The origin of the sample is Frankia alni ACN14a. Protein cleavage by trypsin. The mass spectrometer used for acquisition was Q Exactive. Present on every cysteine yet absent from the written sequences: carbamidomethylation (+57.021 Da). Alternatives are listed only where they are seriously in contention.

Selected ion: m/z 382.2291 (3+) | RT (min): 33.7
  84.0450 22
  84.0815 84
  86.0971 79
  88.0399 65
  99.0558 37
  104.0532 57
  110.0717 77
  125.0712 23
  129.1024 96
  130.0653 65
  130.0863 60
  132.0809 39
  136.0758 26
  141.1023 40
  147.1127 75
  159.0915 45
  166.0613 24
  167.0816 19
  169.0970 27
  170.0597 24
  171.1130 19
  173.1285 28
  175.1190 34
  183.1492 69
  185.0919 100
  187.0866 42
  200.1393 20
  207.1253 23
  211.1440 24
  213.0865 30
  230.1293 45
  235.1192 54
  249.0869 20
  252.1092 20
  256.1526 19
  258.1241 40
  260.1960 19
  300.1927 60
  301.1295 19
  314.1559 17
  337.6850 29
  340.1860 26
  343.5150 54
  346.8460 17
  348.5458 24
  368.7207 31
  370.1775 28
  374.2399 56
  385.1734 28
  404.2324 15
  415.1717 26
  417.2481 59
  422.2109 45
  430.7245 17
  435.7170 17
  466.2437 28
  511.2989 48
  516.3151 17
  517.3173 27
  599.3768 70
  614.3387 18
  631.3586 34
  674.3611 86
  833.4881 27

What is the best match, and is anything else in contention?
1. TPLPHPEILK (prob. 0.99)

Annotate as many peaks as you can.
* 84.0450 = immonium E-H2O
* 84.0815 = immonium K-NH3
* 86.0971 = immonium L/I
* 110.0717 = immonium H
* 129.1024 = y(1)-H2O
* 130.0863 = y(1)-NH3
* 147.1127 = y(1)
* 171.1130 = a(2)
* 260.1960 = y(2)
* 300.1927 = y(5)++
* 340.1860 = int PEI
* 348.5458 = y(9)+++
* 368.7207 = y(6)++
* 417.2481 = y(7)++
* 599.3768 = y(5)
* 833.4881 = y(7)